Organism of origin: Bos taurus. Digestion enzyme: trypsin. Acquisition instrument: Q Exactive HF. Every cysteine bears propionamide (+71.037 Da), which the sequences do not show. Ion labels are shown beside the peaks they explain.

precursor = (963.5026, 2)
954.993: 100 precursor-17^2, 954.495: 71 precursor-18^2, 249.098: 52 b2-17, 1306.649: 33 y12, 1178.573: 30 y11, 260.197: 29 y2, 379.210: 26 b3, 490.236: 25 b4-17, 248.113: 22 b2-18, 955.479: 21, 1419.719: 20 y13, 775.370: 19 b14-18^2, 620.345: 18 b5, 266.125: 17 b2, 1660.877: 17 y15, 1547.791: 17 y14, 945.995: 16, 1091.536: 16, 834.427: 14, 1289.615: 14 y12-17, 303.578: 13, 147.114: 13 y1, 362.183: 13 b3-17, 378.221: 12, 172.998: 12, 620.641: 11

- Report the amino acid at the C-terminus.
  Lysine (K)

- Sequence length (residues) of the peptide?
  17 residues.

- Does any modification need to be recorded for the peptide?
  Nope.

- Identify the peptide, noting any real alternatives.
  QHLQIQSSQSSLDDVIK
Reliability: 99%